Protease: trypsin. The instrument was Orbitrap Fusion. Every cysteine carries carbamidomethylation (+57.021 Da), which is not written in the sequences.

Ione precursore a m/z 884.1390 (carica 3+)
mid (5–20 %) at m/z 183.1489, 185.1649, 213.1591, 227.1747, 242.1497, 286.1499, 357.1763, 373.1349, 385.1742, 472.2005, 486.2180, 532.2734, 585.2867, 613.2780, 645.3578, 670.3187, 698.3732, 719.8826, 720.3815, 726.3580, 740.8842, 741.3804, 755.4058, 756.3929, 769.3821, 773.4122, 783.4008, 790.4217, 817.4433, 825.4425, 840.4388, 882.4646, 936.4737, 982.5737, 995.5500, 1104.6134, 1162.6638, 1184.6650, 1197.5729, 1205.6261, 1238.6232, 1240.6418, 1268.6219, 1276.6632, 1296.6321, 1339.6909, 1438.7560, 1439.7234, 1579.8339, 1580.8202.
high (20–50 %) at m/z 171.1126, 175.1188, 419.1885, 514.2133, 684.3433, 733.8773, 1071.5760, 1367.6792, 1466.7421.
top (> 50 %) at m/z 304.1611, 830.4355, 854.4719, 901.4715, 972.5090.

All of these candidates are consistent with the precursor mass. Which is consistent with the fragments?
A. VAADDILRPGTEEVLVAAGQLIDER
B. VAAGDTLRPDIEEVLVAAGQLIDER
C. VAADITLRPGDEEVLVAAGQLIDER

VAADDILRPGTEEVLVAAGQLIDER, listed as A.

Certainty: secure, 99%
Interpreted peaks: 830.4355 y7 | 304.1611 y2 | 972.5090 y9 | 901.4715 y8 | 854.4719 b8 | 684.3433 b13 2+ | 1071.5760 y10 | 1367.6792 b13 | 171.1126 b2 | 175.1188 y1 | 733.8773 b14 2+ | 514.2133 int(PGTEE) | 1466.7421 b14 | 419.1885 y3 | 1184.6650 y11 | 790.4217 b15 2+ | 645.3578 y5 | 532.2734 y4 | 755.4058 y6-H2O | 585.2867 b6 | 1579.8339 b15 | 613.2780 int(PGTEEV) | 773.4122 y6 | 242.1497 b3 | 698.3732 b7 | 213.1591 int(VL) | 1240.6418 y23 2+ | 756.3929 y6-NH3 | 185.1649 int(VL-CO) | 1339.6909 a13 | 472.2005 b5 | 385.1742 int(PGTE) | 357.1763 b4 | 1438.7560 a14 | 286.1499 y2-H2O | 373.1349 int(AADD) | 227.1747 int(IL)